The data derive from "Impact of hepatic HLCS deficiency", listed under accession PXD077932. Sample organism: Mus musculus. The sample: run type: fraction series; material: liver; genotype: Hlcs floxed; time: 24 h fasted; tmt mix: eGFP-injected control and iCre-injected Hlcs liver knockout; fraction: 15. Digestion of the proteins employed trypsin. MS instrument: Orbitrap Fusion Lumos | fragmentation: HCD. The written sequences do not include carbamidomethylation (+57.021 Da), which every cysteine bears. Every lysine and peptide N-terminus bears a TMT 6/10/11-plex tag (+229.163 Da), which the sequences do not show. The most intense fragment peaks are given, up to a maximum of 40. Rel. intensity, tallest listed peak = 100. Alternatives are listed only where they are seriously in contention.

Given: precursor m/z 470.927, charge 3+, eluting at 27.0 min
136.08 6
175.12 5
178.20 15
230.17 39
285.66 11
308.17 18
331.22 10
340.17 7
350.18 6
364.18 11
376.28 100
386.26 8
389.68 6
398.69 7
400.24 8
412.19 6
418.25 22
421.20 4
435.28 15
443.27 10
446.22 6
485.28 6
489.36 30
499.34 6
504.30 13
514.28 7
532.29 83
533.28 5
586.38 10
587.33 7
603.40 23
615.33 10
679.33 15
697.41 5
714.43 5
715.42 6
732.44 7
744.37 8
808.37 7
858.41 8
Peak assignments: y1 (376.28), y2 (489.36), y3 (603.40), y4 (732.44), b1 (331.22), b2 (418.25), b3 (532.29), b4 (679.33), b5 (808.37), y3-NH3 (586.38), y4-H2O (714.43), y4-NH3 (715.42), b2-H2O (400.24), b3-H2O (514.28), b4-CH4SO (615.33), b5-CH4SO (744.37), b6-CH4SO (858.41), a3 (504.30), whole tag (230.17)
Candidates:
  TSNM(+15.99)ENIK | 99%
Mods: oxidation on M4
Molecular formula: C53[13C]8H105N13[15N]2O20S
Calculated monoisotopic mass: 1409.7590 Da
Share of listed intensity explained: 71%
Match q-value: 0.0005
Stretches of unproven order: none